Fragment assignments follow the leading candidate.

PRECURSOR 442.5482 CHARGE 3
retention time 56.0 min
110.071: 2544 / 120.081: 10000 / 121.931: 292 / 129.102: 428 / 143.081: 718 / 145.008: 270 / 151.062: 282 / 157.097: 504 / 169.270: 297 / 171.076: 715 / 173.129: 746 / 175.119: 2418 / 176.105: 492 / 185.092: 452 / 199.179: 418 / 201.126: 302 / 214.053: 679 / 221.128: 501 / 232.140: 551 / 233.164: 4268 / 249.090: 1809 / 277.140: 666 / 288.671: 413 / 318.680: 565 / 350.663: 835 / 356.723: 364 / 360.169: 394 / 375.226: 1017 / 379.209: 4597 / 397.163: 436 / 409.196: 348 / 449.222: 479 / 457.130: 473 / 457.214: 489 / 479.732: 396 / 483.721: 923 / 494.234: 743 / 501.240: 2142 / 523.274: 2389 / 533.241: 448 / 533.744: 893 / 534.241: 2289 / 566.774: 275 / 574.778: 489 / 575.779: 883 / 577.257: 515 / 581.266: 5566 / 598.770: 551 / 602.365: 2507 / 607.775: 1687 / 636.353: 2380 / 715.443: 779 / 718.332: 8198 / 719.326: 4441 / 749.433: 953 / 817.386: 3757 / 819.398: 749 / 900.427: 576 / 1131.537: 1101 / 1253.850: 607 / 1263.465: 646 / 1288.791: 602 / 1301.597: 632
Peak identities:
110.071: imm(H)
120.081: imm(F)
175.119: y1
232.140: y2
233.164: a2
249.090: internal TM(ox)
350.663: y6-18^2+
379.209: y3
409.196: y7^2+
494.234: y4
501.240: y9-64^2+
533.241: y9^2+
581.266: y5
718.332: y6
817.386: y7
900.427: y8-64
Matches: {"LFTM(ox)VHSDFGR": 0.99}
Mods: oxidation on M4 | Calculated monoisotopic mass: 1324.6234 Da | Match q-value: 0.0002 | Observed mass: 1324.623 Da

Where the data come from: Sampled organism(s): Drosophila melanogaster. Sample details: strain: w1118; material: sperm from seminal vesicles; time: 7 days old; medium: cornmeal medium. Peptides were produced with trypsin as the protease. Measurements were performed with Q Exactive as the instrument.